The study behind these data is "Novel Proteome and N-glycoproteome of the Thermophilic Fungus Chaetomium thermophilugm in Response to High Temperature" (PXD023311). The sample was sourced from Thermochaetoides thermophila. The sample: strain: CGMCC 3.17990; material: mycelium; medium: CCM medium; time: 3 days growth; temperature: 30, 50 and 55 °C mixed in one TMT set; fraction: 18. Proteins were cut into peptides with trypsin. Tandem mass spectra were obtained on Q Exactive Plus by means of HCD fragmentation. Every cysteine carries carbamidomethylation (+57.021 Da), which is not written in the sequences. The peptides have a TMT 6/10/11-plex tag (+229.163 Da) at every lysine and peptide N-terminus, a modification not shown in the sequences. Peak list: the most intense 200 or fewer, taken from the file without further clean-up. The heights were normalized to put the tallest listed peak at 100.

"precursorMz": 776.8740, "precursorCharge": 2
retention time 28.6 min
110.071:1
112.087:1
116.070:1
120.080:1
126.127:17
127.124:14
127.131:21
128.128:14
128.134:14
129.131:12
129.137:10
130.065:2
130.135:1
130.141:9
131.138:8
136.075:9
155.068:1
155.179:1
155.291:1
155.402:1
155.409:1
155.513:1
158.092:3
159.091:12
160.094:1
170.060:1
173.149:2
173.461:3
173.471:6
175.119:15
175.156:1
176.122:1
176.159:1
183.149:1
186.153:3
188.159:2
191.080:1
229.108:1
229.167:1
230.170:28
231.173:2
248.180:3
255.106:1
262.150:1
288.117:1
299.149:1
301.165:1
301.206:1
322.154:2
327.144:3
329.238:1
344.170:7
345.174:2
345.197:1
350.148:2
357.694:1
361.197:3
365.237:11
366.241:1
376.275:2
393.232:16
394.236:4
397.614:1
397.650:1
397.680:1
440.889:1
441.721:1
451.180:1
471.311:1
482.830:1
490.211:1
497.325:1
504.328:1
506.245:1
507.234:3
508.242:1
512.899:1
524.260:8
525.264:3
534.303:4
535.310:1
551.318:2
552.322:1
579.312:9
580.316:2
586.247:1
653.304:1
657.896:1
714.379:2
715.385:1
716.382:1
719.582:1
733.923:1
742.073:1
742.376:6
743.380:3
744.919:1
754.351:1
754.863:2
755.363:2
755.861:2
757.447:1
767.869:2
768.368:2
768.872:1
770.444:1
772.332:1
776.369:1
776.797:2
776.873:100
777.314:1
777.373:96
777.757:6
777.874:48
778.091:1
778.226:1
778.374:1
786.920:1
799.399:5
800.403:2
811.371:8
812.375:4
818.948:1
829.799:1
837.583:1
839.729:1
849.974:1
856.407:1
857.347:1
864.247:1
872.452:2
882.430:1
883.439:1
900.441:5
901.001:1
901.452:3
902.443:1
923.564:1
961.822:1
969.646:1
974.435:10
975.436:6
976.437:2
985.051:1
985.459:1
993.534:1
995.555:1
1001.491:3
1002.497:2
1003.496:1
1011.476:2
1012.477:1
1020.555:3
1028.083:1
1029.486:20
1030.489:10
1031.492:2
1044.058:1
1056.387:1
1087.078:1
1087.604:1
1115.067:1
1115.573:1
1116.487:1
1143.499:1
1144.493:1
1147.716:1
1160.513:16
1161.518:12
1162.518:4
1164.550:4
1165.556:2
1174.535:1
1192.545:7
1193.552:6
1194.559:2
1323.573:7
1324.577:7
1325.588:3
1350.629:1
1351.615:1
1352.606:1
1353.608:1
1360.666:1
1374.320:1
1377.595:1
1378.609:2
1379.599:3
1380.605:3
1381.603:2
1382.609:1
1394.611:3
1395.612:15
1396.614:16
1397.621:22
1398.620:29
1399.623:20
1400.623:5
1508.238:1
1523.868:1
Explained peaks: R-NH3 immonium = 112.087; reporter ion = 126.127; reporter ion = 127.124; reporter ion = 127.131; reporter ion = 128.128; reporter ion = 128.134; reporter ion = 129.131; reporter ion = 129.137; reporter ion = 130.135; reporter ion = 130.141; reporter ion = 131.138; Y immonium = 136.075; y1-NH3 = 158.092; W immonium = 159.091; W immonium iso1 = 160.094; y1 = 175.119; y1 iso1 = 176.122; intact tag = 230.170; intact tag iso1 = 231.173; int(GTE) = 288.117; int(WY-CO) = 322.154; y2-NH3 = 344.170; y2-NH3 iso1 = 345.174; int(WY) = 350.148; y2 = 361.197; a1 = 365.237; a1 iso1 = 366.241; b1 = 393.232; b1 iso1 = 394.236; y6-NH3++ = 397.680; int(YGTE) = 451.180; y3-NH3 = 507.234; y3-NH3 iso1 = 508.242; y3 = 524.260; y3 iso1 = 525.264; a2 = 551.318; a2 iso1 = 552.322; b2 = 579.312; b2 iso1 = 580.316; y4 = 653.304; a3 = 714.379; a3 iso1 = 715.385; a3 iso2 = 716.382; b3 = 742.376; b3 iso1 = 743.380; y5 = 754.351; precursor-H2O++ = 767.869; precursor-H2O++ iso1 = 768.368; precursor-H2O++ iso2 = 768.872; precursor++ = 776.873; precursor++ iso1 = 777.373; precursor++ iso2 = 777.874; precursor++ iso3 = 778.374; b4 = 799.399; b4 iso1 = 800.403; y6 = 811.371; y6 iso1 = 812.375; a5 = 872.452; b5-H2O = 882.430; b5-H2O iso1 = 883.439; b5 = 900.441; b5 iso1 = 901.452; y7 = 974.435; y7 iso1 = 975.436; y7 iso2 = 976.437; a6 = 1001.491; a6 iso1 = 1002.497; a6 iso2 = 1003.496; b6-H2O = 1011.476; b6-H2O iso1 = 1012.477; b6 = 1029.486; b6 iso1 = 1030.489; b6 iso2 = 1031.492; y8 = 1160.513; y8 iso1 = 1161.518; y8 iso2 = 1162.518; a7 = 1164.550; a7 iso1 = 1165.556; b7-H2O = 1174.535; b7 = 1192.545; b7 iso1 = 1193.552; b7 iso2 = 1194.559
Potential peptides: {"YWYGTEYWR": "99%"}
Calculated monoisotopic mass: 1551.7350 Da
Precursor error: -1.0 ppm
Taxon: Chaetomium thermophilum